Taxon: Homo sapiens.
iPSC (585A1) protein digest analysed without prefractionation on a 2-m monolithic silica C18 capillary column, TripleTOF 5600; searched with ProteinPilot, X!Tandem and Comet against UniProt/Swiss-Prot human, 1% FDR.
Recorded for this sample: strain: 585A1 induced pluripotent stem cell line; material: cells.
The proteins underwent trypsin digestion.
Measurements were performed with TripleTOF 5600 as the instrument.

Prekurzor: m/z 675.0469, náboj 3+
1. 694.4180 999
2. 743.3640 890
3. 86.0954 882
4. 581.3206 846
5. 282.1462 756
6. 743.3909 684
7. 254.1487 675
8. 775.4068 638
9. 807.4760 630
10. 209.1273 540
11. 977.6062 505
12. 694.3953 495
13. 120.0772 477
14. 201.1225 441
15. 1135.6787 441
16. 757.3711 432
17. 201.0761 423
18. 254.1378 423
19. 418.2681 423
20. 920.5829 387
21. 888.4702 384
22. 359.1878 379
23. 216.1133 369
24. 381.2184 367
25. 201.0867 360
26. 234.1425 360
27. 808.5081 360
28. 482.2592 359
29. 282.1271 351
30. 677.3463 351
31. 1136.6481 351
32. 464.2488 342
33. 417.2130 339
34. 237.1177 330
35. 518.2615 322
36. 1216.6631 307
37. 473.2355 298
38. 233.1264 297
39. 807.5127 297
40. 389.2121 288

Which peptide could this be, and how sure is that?
TGVTGPYVLGTGLILYALSK, 99%

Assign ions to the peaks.
* 694.4180 = y6+
* 86.0954 = L/I immonium
* 581.3206 = y5+
* 775.4068 = b8+
* 977.6062 = y9+
* 201.1225 = y4-NH3++
* 1135.6787 = y11+
* 418.2681 = y4+
* 920.5829 = y8+
* 888.4702 = b9+
* 359.1878 = b4+
* 234.1425 = y2+
* 417.2130 = internal GPYV
* 1216.6631 = b13+
* 807.5127 = y7+

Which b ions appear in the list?
b4, b8, b9 and b13.